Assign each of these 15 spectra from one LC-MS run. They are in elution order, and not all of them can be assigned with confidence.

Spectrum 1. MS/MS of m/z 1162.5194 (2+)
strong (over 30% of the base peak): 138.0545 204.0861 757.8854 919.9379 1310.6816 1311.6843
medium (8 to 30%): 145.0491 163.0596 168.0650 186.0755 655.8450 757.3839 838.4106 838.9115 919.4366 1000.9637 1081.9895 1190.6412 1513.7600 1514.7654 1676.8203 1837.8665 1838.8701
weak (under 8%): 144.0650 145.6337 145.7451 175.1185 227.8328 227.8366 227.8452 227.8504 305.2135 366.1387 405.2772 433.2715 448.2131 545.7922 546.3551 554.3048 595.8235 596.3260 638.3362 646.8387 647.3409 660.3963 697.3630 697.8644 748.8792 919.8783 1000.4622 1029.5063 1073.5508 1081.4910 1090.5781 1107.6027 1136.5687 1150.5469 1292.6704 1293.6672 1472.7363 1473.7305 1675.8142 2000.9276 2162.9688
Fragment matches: 1311.68 [Y1 isotope] | 1310.68 [Y1] | 138.05 [oxonium HexNAc fragment] | 204.09 [oxonium HexNAc] | 757.89 [Y2 2+ isotope] | 168.07 [oxonium HexNAc-2H2O] | 655.85 [Y1 2+] | 757.38 [Y2 2+] | 186.08 [oxonium HexNAc-H2O] | 919.44 [Y4 2+] | 1676.82 [Y3 isotope] | 1837.87 [Y4] | 1513.76 [Y2] | 838.41 [Y3 2+] | 175.12 [y1] | 433.27 [b1] | 1000.46 [Y5 2+] | 144.07 [oxonium HexNAc fragment] | 1107.60 [Y0] | 1675.81 [Y3] | 366.14 [oxonium HexHexNAc] | 448.21 [y4] | 305.21 [whole tag] | 546.36 [b2] | 405.28 [a1] | 660.40 [b3] | 554.30 [Y0 2+]
Ranking:
#1 [TMTpro]-QLN[Glycan:HexNAc2Hex5]GSER (high)
PTMs: a TMTpro tag on the N-terminus and an N-glycan of composition HexNAc2Hex5 on N3 | Formula: C85[13C]7H155N15[15N]2O51

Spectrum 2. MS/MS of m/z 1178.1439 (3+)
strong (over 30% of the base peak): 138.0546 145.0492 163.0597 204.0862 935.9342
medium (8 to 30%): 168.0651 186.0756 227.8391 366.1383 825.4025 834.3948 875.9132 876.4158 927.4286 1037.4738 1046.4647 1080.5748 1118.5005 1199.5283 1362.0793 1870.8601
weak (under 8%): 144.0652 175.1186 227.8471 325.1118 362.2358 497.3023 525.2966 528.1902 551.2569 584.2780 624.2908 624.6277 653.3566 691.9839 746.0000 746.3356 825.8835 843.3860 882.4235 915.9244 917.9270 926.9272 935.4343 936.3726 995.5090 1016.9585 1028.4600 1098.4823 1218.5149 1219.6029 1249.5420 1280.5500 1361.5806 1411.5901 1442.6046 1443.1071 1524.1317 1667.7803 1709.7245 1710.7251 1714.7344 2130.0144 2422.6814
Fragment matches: 935.93 [Y1 2+] | 138.05 [oxonium HexNAc fragment] | 204.09 [oxonium HexNAc] | 1037.47 [Y2 2+] | 168.07 [oxonium HexNAc-2H2O] | 1118.50 [Y3 2+] | 1870.86 [Y1] | 825.40 [b5] | 186.08 [oxonium HexNAc-H2O] | 1199.53 [Y4 2+] | 834.39 [Y0 2+] | 366.14 [oxonium HexHexNAc] | 624.63 [Y1 3+ isotope] | 691.98 [Y2 3+] | 1280.55 [Y5 2+] | 144.07 [oxonium HexNAc fragment] | 624.29 [Y1 3+] | 1667.78 [Y0] | 882.42 [b6] | 995.51 [b7] | 746.34 [Y3 3+ isotope] | 528.19 [oxonium Hex2HexNAc] | 362.24 [b1] | 653.36 [b3] | 175.12 [y1] | 746.00 [Y3 3+] | 843.39 [y7] | 525.30 [b2] | 497.30 [a2] | 1219.60 [b9]
Ranking:
#1 [TMTpro]-GYQGDGISHC[Carbamidomethyl]N[Glycan:HexNAc2Hex9]R (high)
PTMs: a TMTpro tag on the N-terminus, carbamidomethylation on C10 and an N-glycan of composition HexNAc2Hex9 on N11 | Formula: C132[13C]7H223N23[15N]2O78S

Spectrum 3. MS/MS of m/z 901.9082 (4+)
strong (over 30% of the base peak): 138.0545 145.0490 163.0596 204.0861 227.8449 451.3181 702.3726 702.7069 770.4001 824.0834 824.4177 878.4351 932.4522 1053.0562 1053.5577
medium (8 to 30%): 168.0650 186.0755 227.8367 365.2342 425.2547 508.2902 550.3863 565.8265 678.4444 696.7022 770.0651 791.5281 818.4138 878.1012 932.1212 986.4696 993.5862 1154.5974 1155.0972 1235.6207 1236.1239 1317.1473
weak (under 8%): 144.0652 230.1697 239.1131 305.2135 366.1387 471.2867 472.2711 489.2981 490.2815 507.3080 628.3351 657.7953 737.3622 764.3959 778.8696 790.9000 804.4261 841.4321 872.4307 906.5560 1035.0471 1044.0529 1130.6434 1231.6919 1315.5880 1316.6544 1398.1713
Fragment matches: 1053.56 [Y1 2+ isotope] | 138.05 [oxonium HexNAc fragment] | 824.42 [Y3 3+ isotope] | 702.71 [Y1 3+ isotope] | 1053.06 [Y1 2+] | 770.40 [Y2 3+ isotope] | 204.09 [oxonium HexNAc] | 878.44 [Y4 3+ isotope] | 824.08 [Y3 3+] | 451.32 [y1] | 702.37 [Y1 3+] | 770.07 [Y2 3+] | 1155.10 [Y2 2+ isotope] | 168.07 [oxonium HexNAc-2H2O] | 1236.12 [Y3 2+ isotope] | 550.39 [y2] | 791.53 [y4] | 878.10 [Y4 3+] | 1317.15 [Y4 2+ isotope] | 186.08 [oxonium HexNAc-H2O] | 678.44 [y3] | 1154.60 [Y2 2+] | 993.59 [y6] | 932.12 [Y5 3+] | 1235.62 [Y3 2+] | 565.83 [y7 2+] | 1130.64 [y7] | 906.56 [y5] | 1316.65 [Y4 2+] | 366.14 [oxonium HexHexNAc] | 144.07 [oxonium HexNAc fragment] | 1231.69 [y8] | 305.21 [whole tag]
Ranking:
#1 [TMTpro]-DN[Glycan:HexNAc2Hex8]HTHSDIQVK[TMTpro] (high)
PTMs: a TMTpro tag on the N-terminus, an N-glycan of composition HexNAc2Hex8 on N2 and a TMTpro tag on K11 | Formula: C133[13C]14H240N22[15N]4O76

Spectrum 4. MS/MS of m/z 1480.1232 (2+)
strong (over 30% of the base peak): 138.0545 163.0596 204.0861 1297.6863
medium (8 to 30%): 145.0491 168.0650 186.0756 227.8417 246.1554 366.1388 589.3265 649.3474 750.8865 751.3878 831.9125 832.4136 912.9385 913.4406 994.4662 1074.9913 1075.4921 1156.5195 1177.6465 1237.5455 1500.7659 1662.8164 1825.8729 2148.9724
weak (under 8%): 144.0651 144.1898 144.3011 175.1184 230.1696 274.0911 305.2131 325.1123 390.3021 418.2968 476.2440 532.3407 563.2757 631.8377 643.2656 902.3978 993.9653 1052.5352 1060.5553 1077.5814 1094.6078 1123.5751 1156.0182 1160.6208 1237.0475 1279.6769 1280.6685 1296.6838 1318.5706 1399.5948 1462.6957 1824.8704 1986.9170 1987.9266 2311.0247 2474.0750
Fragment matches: 1297.69 [Y1] | 138.05 [oxonium HexNAc fragment] | 204.09 [oxonium HexNAc] | 751.39 [Y2 2+ isotope] | 750.89 [Y2 2+] | 649.35 [Y1 2+] | 832.41 [Y3 2+ isotope] | 168.07 [oxonium HexNAc-2H2O] | 831.91 [Y3 2+] | 913.44 [Y4 2+ isotope] | 1500.77 [Y2] | 912.94 [Y4 2+] | 186.08 [oxonium HexNAc-H2O] | 994.47 [Y5 2+ isotope] | 1662.82 [Y3] | 366.14 [oxonium HexHexNAc] | 246.16 [y2] | 1825.87 [Y4 isotope] | 993.97 [Y5 2+] | 1094.61 [Y0] | 144.07 [oxonium HexNAc fragment] | 175.12 [y1] | 1824.87 [Y4] | 1987.93 [Y5 isotope] | 418.30 [b1] | 1986.92 [Y5] | 390.30 [a1] | 305.21 [whole tag] | 563.28 [y5] | 476.24 [y4] | 532.34 [b2]
Ranking:
#1 [TMTpro]-IN[Glycan:HexNAc2Hex9]STEAR (high)
PTMs: a TMTpro tag on the N-terminus and an N-glycan of composition HexNAc2Hex9 on N2 | Formula: C109[13C]7H196N14[15N]2O71

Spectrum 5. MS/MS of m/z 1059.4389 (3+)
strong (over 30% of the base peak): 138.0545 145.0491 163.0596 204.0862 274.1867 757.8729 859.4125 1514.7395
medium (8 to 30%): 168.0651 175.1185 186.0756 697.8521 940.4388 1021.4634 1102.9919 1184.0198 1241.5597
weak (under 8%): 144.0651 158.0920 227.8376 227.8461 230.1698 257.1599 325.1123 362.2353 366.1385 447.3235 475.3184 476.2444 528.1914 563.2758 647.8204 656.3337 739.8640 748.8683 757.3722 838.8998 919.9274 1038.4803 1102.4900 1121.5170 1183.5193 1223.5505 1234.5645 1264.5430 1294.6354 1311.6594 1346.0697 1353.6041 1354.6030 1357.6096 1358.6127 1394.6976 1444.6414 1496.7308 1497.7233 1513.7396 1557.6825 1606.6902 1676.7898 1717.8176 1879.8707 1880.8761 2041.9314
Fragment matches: 757.87 [Y1 2+] | 138.05 [oxonium HexNAc fragment] | 204.09 [oxonium HexNAc] | 274.19 [y2] | 1514.74 [Y1] | 859.41 [Y2 2+] | 940.44 [Y3 2+] | 168.07 [oxonium HexNAc-2H2O] | 1021.46 [b7-NH3] | 186.08 [oxonium HexNAc-H2O] | 1102.99 [Y5 2+ isotope] | 175.12 [y1] | 366.14 [oxonium HexHexNAc] | 144.07 [oxonium HexNAc fragment] | 1102.49 [Y5 2+] | 656.33 [Y0 2+] | 1311.66 [Y0] | 1717.82 [Y2] | 1880.88 [Y3 isotope] | 362.24 [b1] | 475.32 [b2] | 1038.48 [b7] | 1879.87 [Y3] | 528.19 [oxonium Hex2HexNAc] | 2041.93 [Y4] | 158.09 [y1-NH3] | 257.16 [y2-NH3] | 563.28 [y5] | 476.24 [y4] | 447.32 [a2]
Ranking:
#1 [TMTpro]-GIC[Carbamidomethyl]N[Glycan:HexNAc2Hex9]SSDVR (high)
PTMs: a TMTpro tag on the N-terminus, carbamidomethylation on C3 and an N-glycan of composition HexNAc2Hex9 on N4 | Formula: C116[13C]7H207N17[15N]2O74S

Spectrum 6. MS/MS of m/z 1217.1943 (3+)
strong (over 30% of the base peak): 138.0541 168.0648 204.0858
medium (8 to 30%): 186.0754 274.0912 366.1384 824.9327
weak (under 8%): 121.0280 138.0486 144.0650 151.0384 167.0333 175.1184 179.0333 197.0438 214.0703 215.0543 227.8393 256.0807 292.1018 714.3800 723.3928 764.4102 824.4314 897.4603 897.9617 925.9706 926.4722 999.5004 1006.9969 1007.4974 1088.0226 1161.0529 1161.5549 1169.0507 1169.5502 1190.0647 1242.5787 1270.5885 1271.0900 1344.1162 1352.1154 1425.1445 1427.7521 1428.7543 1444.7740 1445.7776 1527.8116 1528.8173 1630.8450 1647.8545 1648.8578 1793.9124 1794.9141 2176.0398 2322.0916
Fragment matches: no ion series assigned
Ranking: unassigned

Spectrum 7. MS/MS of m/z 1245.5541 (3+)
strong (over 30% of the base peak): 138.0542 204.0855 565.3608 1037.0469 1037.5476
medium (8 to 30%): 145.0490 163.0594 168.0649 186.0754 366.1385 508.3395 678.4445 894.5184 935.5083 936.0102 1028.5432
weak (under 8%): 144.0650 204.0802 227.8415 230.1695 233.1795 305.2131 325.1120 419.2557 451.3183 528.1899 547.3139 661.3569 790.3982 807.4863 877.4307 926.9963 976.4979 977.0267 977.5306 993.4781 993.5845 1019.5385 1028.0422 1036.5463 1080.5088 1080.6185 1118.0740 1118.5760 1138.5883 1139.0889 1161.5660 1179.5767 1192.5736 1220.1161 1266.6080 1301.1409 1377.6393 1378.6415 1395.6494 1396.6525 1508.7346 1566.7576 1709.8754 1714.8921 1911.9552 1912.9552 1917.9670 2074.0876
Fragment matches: 1037.55 [Y1 2+ isotope] | 204.09 [oxonium HexNAc] | 138.05 [oxonium HexNAc fragment] | 1037.05 [Y1 2+] | 565.36 [y3] | 168.06 [oxonium HexNAc-2H2O] | 186.08 [oxonium HexNAc-H2O] | 936.01 [Y0 2+ isotope] | 935.51 [Y0 2+] | 894.52 [y6] | 366.14 [oxonium HexHexNAc] | 678.44 [y4] | 508.34 [y2] | 144.07 [oxonium HexNAc fragment] | 1139.09 [Y2 2+ isotope] | 419.26 [b1] | 451.32 [y1] | 547.31 [b2] | 1080.62 [y8] | 1138.59 [Y2 2+] | 790.40 [b4] | 807.49 [y5] | 528.19 [oxonium Hex2HexNAc] | 305.21 [whole tag] | 993.58 [y7] | 661.36 [b3] | 1192.57 [b8] | 877.43 [b5] | 976.50 [b6]
Ranking:
#1 [TMTpro]-NQN[Glycan:HexNAc2Hex9]ESVSEIGGK[TMTpro] (high)
PTMs: a TMTpro tag on the N-terminus, an N-glycan of composition HexNAc2Hex9 on N3 and a TMTpro tag on K12 | Formula: C136[13C]14H250N20[15N]4O83

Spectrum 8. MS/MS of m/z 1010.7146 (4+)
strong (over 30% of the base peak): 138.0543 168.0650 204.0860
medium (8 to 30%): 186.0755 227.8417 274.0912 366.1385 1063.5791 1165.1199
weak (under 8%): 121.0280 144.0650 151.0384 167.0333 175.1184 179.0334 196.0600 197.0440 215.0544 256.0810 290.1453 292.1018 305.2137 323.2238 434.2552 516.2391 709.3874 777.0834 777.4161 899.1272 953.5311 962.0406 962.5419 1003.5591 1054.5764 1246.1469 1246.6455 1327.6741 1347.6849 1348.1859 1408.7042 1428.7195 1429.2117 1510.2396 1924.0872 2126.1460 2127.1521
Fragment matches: 138.05 [oxonium HexNAc fragment] | 204.09 [oxonium HexNAc] | 168.07 [oxonium HexNAc-2H2O] | 366.14 [oxonium HexHexNAc] | 186.08 [oxonium HexNAc-H2O] | 1063.58 [Y1 2+] | 274.09 [oxonium NeuAc-H2O] | 1165.12 [Y2 2+] | 144.07 [oxonium HexNAc fragment] | 2127.15 [Y1 isotope] | 2126.15 [Y1] | 1246.65 [Y3 2+ isotope] | 175.12 [y1] | 516.24 [y4] | 292.10 [oxonium NeuAc] | 777.42 [Y2 3+ isotope] | 962.54 [Y0 2+ isotope] | 1246.15 [Y3 2+] | 434.26 [b1] | 777.08 [Y2 3+] | 962.04 [Y0 2+] | 305.21 [whole tag] | 709.39 [Y1 3+] | 290.15 [y2]
Ranking:
#1 [TMTpro]-EIAN[Glycan:HexNAc5Hex5NeuAc1]ATAK[TMTpro]PEDR (high)
PTMs: a TMTpro tag on the N-terminus, an N-glycan of composition HexNAc5Hex5NeuAc1 on N4 and a TMTpro tag on K8 | Formula: C151[13C]14H273N25[15N]4O85

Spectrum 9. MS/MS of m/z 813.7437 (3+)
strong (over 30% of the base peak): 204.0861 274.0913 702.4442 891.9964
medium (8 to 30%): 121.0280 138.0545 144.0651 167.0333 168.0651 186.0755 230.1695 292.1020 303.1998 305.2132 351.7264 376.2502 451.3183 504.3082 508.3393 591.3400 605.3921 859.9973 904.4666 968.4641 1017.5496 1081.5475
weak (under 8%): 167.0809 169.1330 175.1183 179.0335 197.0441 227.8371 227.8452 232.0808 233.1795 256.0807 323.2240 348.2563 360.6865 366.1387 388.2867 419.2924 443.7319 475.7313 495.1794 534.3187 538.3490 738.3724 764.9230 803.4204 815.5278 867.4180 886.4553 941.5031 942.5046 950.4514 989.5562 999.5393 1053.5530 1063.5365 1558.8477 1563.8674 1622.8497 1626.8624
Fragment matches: 702.44 [y4] | 892.00 [Y0 2+] | 274.09 [oxonium NeuAc-H2O] | 204.09 [oxonium HexNAc] | 605.39 [y3] | 186.08 [oxonium HexNAc-H2O] | 1081.55 [b7] | 138.05 [oxonium HexNAc fragment] | 351.73 [y4 2+] | 144.07 [oxonium HexNAc fragment] | 292.10 [oxonium NeuAc] | 1017.55 [b7-CH4SO] | 504.31 [b2] | 968.46 [b6] | 376.25 [b1] | 305.21 [whole tag] | 451.32 [y1] | 508.34 [y2] | 904.47 [b6-CH4SO] | 303.20 [y3 2+] | 591.34 [b3] | 168.07 [oxonium HexNAc-2H2O] | 366.14 [oxonium HexHexNAc] | 1053.55 [a7] | 1063.54 [b7-H2O] | 803.42 [b5-CH4SO] | 867.42 [b5] | 815.53 [y5] | 950.45 [b6-H2O] | 738.37 [b4] | 348.26 [a1]
Ranking:
#1 [TMTpro]-AQSM[Oxidation]ETLPPGK[TMTpro] with O-linked sugar of composition HexNAc1Hex1NeuAc1 (+656.228 Da); the site is not settled (high)

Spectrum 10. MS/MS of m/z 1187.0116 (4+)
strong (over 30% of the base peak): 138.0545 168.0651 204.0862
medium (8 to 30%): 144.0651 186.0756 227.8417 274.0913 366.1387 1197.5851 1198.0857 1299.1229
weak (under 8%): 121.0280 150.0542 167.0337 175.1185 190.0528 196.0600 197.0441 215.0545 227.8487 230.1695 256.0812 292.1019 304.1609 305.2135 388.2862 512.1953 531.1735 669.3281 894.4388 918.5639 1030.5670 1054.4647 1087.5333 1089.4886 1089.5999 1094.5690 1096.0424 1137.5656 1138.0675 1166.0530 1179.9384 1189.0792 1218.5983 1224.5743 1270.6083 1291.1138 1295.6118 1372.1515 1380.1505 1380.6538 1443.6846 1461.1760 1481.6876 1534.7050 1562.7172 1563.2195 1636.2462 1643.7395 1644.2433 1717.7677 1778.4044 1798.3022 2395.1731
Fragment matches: 138.05 [oxonium HexNAc fragment] | 204.09 [oxonium HexNAc] | 168.07 [oxonium HexNAc-2H2O] | 186.08 [oxonium HexNAc-H2O] | 366.14 [oxonium HexHexNAc] | 1198.09 [Y1 2+ isotope] | 274.09 [oxonium NeuAc-H2O] | 1197.59 [Y1 2+] | 144.07 [oxonium HexNAc fragment] | 1299.12 [Y2 2+] | 304.16 [y2] | 292.10 [oxonium NeuAc] | 1380.65 [Y3 2+ isotope] | 1054.46 [y8] | 1270.61 [Y1+Fuc 2+] | 894.44 [y7] | 305.21 [whole tag] | 175.12 [y1] | 1380.15 [Y3 2+] | 1096.04 [Y0 2+] | 1224.57 [y10] | 1372.15 [Y2+Fuc 2+] | 512.20 [oxonium HexHexNAcFuc] | 1295.61 [y11] | 1461.18 [Y4 2+] | 669.33 [y5]
Ranking:
#1 [TMTpro]-N[Glycan:HexNAc5Hex5Fuc1NeuAc2]TTQFAAVC[Carbamidomethyl]PQHLDER (high)
PTMs: a TMTpro tag on the N-terminus, an N-glycan of composition HexNAc5Hex5Fuc1NeuAc2 on N1 and carbamidomethylation on C9 | Formula: C185[13C]7H307N33[15N]2O100S

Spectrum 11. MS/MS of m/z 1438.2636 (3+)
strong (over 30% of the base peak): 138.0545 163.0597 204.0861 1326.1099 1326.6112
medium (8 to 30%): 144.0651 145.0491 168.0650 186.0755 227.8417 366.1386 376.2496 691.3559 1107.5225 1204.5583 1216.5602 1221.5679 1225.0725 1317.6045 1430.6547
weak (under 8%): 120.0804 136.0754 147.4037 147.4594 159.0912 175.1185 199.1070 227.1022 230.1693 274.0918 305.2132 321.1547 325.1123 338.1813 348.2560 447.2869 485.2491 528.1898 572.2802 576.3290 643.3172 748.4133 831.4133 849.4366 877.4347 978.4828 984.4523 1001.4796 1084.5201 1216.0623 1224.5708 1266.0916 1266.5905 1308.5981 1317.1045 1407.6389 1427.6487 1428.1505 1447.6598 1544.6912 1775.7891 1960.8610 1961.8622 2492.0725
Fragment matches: 138.05 [oxonium HexNAc fragment] | 204.09 [oxonium HexNAc] | 1326.61 [Y1 2+ isotope] | 1326.11 [Y1 2+] | 168.07 [oxonium HexNAc-2H2O] | 186.08 [oxonium HexNAc-H2O] | 691.36 [b4] | 366.14 [oxonium HexHexNAc] | 1225.07 [Y0 2+ isotope] | 1221.57 [b8] | 144.07 [oxonium HexNAc fragment] | 1107.52 [b7] | 376.25 [b1] | 1224.57 [Y0 2+] | 175.12 [y1] | 877.43 [b5] | 576.33 [b3] | 447.29 [b2] | 1447.66 [b10] | 572.28 [y4] | 978.48 [b6] | 643.32 [y5] | 1428.15 [Y2 2+ isotope] | 159.09 [imm(W)] | 305.21 [whole tag] | 227.10 [internal PE] | 338.18 [y2] | 528.19 [oxonium Hex2HexNAc] | 348.26 [a1] | 485.25 [y3] | 136.08 [imm(Y)] | 1001.48 [y8] | 120.08 [imm(F)] | 199.11 [internal PE-CO] | 849.44 [a5] | 321.15 [y2-NH3] | 1427.65 [Y2 2+] | 984.45 [y8-NH3]
Ranking:
#1 [TMTpro]-AAEDWTENPEPFNASFYR with an N-glycan of about 1865 Da, composition not settled (high)

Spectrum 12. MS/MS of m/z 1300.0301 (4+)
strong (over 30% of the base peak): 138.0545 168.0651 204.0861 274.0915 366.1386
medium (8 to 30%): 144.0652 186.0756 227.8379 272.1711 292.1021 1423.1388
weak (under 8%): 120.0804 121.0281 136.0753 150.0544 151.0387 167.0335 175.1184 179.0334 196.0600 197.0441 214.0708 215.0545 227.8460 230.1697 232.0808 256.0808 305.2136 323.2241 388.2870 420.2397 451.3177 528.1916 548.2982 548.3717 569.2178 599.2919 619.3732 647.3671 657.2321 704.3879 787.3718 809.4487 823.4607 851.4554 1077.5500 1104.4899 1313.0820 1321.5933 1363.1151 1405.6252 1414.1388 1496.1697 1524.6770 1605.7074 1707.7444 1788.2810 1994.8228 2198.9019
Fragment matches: 138.05 [oxonium HexNAc fragment] | 204.09 [oxonium HexNAc] | 168.07 [oxonium HexNAc-2H2O] | 366.14 [oxonium HexHexNAc] | 274.09 [oxonium NeuAc-H2O] | 186.08 [oxonium HexNAc-H2O] | 1423.14 [Y1 2+] | 292.10 [oxonium NeuAc] | 144.07 [oxonium HexNAc fragment] | 851.46 [b6] | 1524.68 [Y2 2+] | 175.12 [y1] | 704.39 [b5] | 420.24 [b1] | 657.23 [oxonium HexHexNAcNeuAc] | 647.37 [b4] | 1321.59 [Y0 2+] | 548.30 [b3] | 823.46 [a6] | 1605.71 [Y3 2+] | 305.21 [whole tag] | 136.08 [imm(Y)] | 619.37 [a4] | 1496.17 [Y1+Fuc 2+] | 787.37 [y6] | 120.08 [imm(F)] | 1077.55 [b8] | 528.19 [oxonium Hex2HexNAc] | 599.29 [y4]
Ranking:
#1 [TMTpro]-DAGVGFPEYQEEDN[Glycan:HexNAc5Hex5Fuc1NeuAc2]STYNFR as its M+1 isotope (high)
PTMs: a TMTpro tag on the N-terminus and an N-glycan of composition HexNAc5Hex5Fuc1NeuAc2 on N14 | Formula: C208[13C]7H324N34[15N]2O111

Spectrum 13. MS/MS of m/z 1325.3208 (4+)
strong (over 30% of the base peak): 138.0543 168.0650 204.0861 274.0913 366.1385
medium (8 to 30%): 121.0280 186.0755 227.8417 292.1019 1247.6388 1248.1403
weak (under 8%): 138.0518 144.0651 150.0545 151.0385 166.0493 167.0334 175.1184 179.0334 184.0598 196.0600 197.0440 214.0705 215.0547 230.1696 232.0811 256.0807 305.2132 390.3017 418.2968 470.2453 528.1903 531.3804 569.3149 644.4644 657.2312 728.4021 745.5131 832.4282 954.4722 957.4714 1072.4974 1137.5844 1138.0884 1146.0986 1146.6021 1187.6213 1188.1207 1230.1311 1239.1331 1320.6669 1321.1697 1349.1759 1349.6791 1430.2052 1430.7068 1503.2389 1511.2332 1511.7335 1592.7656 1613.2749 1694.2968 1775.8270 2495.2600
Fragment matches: 138.05 [oxonium HexNAc fragment] | 204.09 [oxonium HexNAc] | 168.07 [oxonium HexNAc-2H2O] | 274.09 [oxonium NeuAc-H2O] | 366.14 [oxonium HexHexNAc] | 1248.14 [Y1 2+ isotope] | 186.08 [oxonium HexNAc-H2O] | 1247.64 [Y1 2+] | 292.10 [oxonium NeuAc] | 144.07 [oxonium HexNAc fragment] | 1511.73 [Y4 2+ isotope] | 1430.71 [Y3 2+ isotope] | 1349.68 [Y2 2+ isotope] | 1146.60 [Y0 2+ isotope] | 957.47 [y9] | 418.30 [b1] | 531.38 [b2] | 644.46 [b3] | 1321.17 [Y1+Fuc 2+ isotope] | 657.23 [oxonium HexHexNAcNeuAc] | 1349.18 [Y2 2+] | 1146.10 [Y0 2+] | 1511.23 [Y4 2+] | 175.12 [y1] | 305.21 [whole tag] | 1430.21 [Y3 2+] | 528.19 [oxonium Hex2HexNAc] | 470.25 [y4] | 745.51 [b4] | 1320.67 [Y1+Fuc 2+] | 390.30 [a1] | 1072.50 [y10] | 569.31 [y5]
Ranking:
#1 [TMTpro]-ILLTC[Carbamidomethyl]SLN[Glycan:HexNAc5Hex6Fuc1NeuAc3]DSATEVTGHR (high)
PTMs: a TMTpro tag on the N-terminus, carbamidomethylation on C5 and an N-glycan of composition HexNAc5Hex6Fuc1NeuAc3 on N8 | Formula: C205[13C]7H350N34[15N]2O116S

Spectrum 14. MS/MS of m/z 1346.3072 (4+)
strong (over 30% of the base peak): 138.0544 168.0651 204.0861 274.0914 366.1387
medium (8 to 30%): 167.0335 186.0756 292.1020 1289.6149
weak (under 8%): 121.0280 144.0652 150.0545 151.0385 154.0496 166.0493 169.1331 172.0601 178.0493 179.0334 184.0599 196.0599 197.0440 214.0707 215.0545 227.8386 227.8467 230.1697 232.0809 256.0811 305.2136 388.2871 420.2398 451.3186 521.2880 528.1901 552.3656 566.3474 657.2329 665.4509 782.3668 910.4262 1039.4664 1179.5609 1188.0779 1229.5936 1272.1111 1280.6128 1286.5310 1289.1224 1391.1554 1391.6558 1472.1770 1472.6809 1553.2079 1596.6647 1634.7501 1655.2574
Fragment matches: 138.05 [oxonium HexNAc fragment] | 204.09 [oxonium HexNAc] | 168.07 [oxonium HexNAc-2H2O] | 274.09 [oxonium NeuAc-H2O] | 366.14 [oxonium HexHexNAc] | 186.08 [oxonium HexNAc-H2O] | 1289.61 [Y1 2+] | 292.10 [oxonium NeuAc] | 144.07 [oxonium HexNAc fragment] | 552.37 [y2] | 451.32 [y1] | 1188.08 [Y0 2+] | 1391.66 [Y2 2+ isotope] | 657.23 [oxonium HexHexNAcNeuAc] | 1472.68 [Y3 2+ isotope] | 1039.47 [b6] | 1391.16 [Y2 2+] | 420.24 [b1] | 528.19 [oxonium Hex2HexNAc] | 665.45 [y3] | 1553.21 [Y4 2+] | 1472.18 [Y3 2+] | 910.43 [b5] | 782.37 [b4] | 1596.66 [b10] | 305.21 [whole tag] | 521.29 [b2] | 1286.53 [b8]
Ranking:
#1 [TMTpro]-DTC[Carbamidomethyl]TQEC[Carbamidomethyl]SYFNITK[TMTpro] carrying about 3007 Da of N-glycan of unsettled composition (high)

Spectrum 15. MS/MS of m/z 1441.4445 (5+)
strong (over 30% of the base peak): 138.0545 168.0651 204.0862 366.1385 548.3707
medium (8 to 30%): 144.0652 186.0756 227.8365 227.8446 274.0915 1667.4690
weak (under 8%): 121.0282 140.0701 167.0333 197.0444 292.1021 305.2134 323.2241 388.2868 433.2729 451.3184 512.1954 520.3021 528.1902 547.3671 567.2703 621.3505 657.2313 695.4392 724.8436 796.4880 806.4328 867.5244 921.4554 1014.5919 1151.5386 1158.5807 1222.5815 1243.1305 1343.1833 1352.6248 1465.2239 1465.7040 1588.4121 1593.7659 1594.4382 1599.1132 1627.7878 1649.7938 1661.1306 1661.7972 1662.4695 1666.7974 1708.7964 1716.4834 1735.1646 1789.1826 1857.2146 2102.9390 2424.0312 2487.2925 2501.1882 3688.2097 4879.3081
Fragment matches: 138.05 [oxonium HexNAc fragment] | 204.09 [oxonium HexNAc] | 168.07 [oxonium HexNAc-2H2O] | 366.14 [oxonium HexHexNAc] | 548.37 [y2] | 186.08 [oxonium HexNAc-H2O] | 274.09 [oxonium NeuAc-H2O] | 144.07 [oxonium HexNAc fragment] | 695.44 [y3] | 796.49 [y4] | 292.10 [oxonium NeuAc] | 451.32 [y1] | 657.23 [oxonium HexHexNAcNeuAc] | 1593.77 [y26-NH3 2+] | 921.46 [b6] | 433.27 [b1] | 867.52 [y5] | 1666.80 [Y1 3+] | 520.30 [b2] | 806.43 [b5] | 1222.58 [b9] | 1014.59 [y6] | 528.19 [oxonium Hex2HexNAc] | 1151.54 [b8] | 305.21 [whole tag] | 1599.11 [Y0 3+] | 621.35 [b3]
Ranking:
#1 [TMTpro]-QSTGQDTEAELQDATLALHGLTVEDEGNYTC[Carbamidomethyl]EFATFPK[TMTpro], glycosylated (about 2408 Da of glycan, composition uncertain) (high)

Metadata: Sample from Homo sapiens. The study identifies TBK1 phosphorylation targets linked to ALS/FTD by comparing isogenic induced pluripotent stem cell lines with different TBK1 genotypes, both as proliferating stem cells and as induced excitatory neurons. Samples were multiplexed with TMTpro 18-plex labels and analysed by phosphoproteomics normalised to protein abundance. Cell pellets lysed in guanidine HCl, reduced, alkylated, LysC/trypsin digested, TMTpro 18-plex labelled and pooled; TiO2 phosphopeptide enrichment with flow-through kept; high-pH reversed-phase fractionation; Orbitrap LC-MS/MS with HCD MS2. Sample details: method: TMTpro 18-plex, Orbitrap HCD MS2. Proteins were cut into peptides with trypsin. MS2 fragmentation method: HCD.